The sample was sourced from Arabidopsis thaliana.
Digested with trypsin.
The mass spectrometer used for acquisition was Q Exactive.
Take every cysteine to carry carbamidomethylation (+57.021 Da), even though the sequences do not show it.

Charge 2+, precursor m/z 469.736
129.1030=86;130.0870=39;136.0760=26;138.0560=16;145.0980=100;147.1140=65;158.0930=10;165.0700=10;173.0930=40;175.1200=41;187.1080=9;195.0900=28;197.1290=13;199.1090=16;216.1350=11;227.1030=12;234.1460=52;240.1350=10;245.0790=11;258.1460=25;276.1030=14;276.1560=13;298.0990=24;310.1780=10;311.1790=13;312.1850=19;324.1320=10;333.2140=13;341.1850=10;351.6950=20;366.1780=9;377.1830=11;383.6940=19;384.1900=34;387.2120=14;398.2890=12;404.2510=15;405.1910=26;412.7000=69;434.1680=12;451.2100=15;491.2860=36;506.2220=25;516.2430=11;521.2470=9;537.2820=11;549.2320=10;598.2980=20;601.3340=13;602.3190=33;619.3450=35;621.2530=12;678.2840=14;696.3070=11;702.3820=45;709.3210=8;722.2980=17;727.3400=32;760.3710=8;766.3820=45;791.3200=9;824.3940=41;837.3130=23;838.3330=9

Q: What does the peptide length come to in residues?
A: Peptide length = 9 residues.

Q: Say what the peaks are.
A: 147.1140: y1, 234.1460: y2, 333.2140: y3, 404.2510: y4, 491.2860: y5, 619.3450: y6, 310.1780: y6^2, 766.3820: y7, 383.6940: y7^2, 173.0930: b2, 129.1030: y1-18, 130.0870: y1-17, 216.1350: y2-18, 601.3340: y6-18, 602.3190: y6-17, 702.3820: y7-64, 351.6950: y7-64^2, 384.1900: b4-64, 145.0980: a2, 240.1350: internal SAV-18, 258.1460: internal SAV

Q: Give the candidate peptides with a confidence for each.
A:
1) TAM[Oxidation]QSAVSK 0.99

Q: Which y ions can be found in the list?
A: y1, y2, y3, y4, y5, y6 and y7.